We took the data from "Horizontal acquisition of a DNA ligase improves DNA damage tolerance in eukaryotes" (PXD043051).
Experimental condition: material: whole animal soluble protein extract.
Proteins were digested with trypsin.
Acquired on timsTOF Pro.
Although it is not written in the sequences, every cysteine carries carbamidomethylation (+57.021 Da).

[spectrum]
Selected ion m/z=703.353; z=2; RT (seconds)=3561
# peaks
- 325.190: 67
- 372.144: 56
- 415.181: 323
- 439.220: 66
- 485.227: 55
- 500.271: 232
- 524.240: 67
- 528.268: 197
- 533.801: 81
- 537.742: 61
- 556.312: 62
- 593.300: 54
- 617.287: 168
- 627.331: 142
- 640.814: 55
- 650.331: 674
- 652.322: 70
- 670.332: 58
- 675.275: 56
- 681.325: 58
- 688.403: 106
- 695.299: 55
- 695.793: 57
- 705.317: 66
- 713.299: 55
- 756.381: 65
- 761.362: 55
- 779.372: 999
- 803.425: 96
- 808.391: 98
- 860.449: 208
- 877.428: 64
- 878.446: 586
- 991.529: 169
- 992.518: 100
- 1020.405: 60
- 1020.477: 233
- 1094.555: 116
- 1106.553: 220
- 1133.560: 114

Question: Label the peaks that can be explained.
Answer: b4+ at 415.181 | a5+ at 500.271 | b5+ at 528.268 | y5+ at 593.300 | b6+ at 627.331 | y6+ at 650.331 | b7+ at 756.381 | y7-H2O+ at 761.362 | y7+ at 779.372 | y8+ at 878.446 | y9+ at 991.529 | y10+ at 1106.553

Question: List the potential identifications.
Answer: ADLDLVEGSMTVR
Probability: 99%

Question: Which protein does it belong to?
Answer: KRR1 small subunit processome component (EDS130_LOCUS21425, A0A816EI65, Adineta ricciae), residues 75 to 87 (shared; other genes: 1).

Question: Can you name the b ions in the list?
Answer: b4, b5, b6 and b7.

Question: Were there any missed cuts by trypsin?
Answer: There are none.